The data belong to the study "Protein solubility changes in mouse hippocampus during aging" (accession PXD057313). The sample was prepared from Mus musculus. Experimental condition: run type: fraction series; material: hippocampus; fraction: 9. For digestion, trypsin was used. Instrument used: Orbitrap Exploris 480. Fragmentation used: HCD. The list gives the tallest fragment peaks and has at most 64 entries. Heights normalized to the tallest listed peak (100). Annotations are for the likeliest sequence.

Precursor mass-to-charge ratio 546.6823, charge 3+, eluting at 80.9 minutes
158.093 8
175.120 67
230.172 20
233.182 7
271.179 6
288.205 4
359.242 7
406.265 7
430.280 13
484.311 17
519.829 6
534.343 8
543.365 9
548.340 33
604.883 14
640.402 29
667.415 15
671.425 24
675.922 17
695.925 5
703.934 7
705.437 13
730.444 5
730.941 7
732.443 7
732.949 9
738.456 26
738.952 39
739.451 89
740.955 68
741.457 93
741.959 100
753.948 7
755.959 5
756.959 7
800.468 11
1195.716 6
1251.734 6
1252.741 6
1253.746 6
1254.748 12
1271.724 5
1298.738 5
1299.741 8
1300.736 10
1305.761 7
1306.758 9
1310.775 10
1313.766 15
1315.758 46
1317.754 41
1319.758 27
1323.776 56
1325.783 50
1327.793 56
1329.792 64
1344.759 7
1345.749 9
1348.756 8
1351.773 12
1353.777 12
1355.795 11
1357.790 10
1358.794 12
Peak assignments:
y1-NH3 158.093
y1 175.120
y2-NH3 271.179
y2 288.205
y3 359.242
b1 406.265
y4 430.280
b3++ 484.311
y5 543.365
b4++ 548.340
b5++ 604.883
b6++ 640.402
y6 671.425
b7++ 675.922
y7 800.468
Hits:
1. (+304.21)-TK(+304.21)EQLAALR (0.99)
Elemental formula: C60[13C]14H130N16[15N]4O20
Precursor error: +7.9 ppm
Explained intensity: 20%
Protein: ATPase inhibitor, mitochondrial (Atp5if1, O35143)
Protein positions: 63-71
Residues whose order the peaks leave open: none